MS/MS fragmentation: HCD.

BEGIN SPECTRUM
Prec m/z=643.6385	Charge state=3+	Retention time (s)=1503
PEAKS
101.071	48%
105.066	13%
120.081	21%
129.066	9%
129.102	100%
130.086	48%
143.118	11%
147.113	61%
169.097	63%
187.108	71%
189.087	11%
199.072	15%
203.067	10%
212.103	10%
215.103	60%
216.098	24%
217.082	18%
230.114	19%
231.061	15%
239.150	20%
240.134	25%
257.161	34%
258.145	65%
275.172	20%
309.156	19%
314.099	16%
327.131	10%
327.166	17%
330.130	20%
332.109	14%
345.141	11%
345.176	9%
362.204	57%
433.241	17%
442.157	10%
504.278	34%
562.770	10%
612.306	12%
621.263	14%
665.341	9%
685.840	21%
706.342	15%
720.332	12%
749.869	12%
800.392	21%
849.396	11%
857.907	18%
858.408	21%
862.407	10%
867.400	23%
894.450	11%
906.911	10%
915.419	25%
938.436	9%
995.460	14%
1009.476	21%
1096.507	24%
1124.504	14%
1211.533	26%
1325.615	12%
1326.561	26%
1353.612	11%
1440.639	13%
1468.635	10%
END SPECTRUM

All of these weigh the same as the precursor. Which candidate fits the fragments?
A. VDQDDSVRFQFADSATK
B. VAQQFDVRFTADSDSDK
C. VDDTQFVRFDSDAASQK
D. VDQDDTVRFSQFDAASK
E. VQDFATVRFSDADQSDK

C. Matched b and y ion counts: 4 for A, 2 for B, 15 for C, 4 for D and 3 for E.

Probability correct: 0.99
Marked peaks: 147.11 is y1, 275.17 is y2, 362.20 is y3, 433.24 is y4, 504.28 is y5, 706.34 is y7, 562.77 is y10²⁺, 612.31 is y11²⁺, 685.84 is y12²⁺, 749.87 is y13²⁺, 800.39 is y14²⁺, 857.91 is y15²⁺, 915.42 is y16²⁺, 215.10 is b2, 330.13 is b3, 129.10 is y1-H2O, 130.09 is y1-NH3, 257.16 is y2-H2O, 258.15 is y2-NH3, 345.18 is y3-NH3, 849.40 is y15-NH3²⁺, 906.91 is y16-NH3²⁺, 187.11 is a2, 189.09 is int DT-CO, 199.07 is int DT-H2O, 203.07 is int DS, 212.10 is int TQ-H2O, 216.10 is int SQ, 217.08 is int DT, 230.11 is int TQ, 231.06 is int DD, 314.10 is int DDT-H2O, 327.13 is int DTQ-H2O, 332.11 is int DDT, 345.14 is int DTQ, 101.07 is imm Q, 120.08 is imm F, 858.41 is y15²⁺+i